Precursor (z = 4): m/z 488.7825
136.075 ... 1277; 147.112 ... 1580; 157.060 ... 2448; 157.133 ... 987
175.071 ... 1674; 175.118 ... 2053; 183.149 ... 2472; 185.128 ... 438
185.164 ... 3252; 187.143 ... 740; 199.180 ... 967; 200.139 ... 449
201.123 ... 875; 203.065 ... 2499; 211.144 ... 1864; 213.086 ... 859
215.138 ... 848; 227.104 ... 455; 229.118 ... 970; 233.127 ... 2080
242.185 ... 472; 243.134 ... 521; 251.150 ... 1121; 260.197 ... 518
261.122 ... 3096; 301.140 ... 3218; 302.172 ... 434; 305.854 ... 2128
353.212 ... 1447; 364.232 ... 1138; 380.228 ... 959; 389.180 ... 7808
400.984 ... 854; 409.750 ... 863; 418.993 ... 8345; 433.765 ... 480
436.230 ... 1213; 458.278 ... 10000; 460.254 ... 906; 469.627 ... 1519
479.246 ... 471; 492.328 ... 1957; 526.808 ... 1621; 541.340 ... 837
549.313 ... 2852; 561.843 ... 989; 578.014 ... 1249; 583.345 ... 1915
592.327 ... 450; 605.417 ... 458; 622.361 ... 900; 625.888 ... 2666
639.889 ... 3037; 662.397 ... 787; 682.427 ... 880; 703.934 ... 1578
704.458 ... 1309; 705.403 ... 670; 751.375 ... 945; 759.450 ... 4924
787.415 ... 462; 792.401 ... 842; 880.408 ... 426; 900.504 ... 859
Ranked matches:
  SDETLKLLHPILFGGRR | confident
Molecular formula: C88H146N26O24 | Precursor error: +0.3 ppm | Explained intensity: 34% | Bonds covered: 11 of 16 | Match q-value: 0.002 | Neutral mass: 1951.101 Da | Residues the ladder does not order: E3-L5, F13-R16
Assigned peaks:
mz,ion
458.278,y_8^2+
639.889,y_11^2+
203.065,b_2
305.854,y_8^3+
175.118,y_1
492.328,int. KLLH
583.345,y_10^2+
175.071,a_2
526.808,y_9^2+
703.934,y_12^2+
469.627,y_12^3+
353.212,y_6^2+
364.232,int. LLH
622.361,y_16^3+
409.750,y_7^2+
900.504,b_8
705.403,y_6
787.415,b_7
592.327,y_5

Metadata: The biological source of the sample is Arabidopsis thaliana. Sample details: material: seedling nuclei; time: 10 days old; genotype: DEK3 T313A-GFP (phospho-null); treatment: GFP immunoprecipitation; extract: anti-GFP pull-down of cross-linked nuclear extract. Cleaved with trypsin. The instrument was Q Exactive, and the fragmentation method was HCD.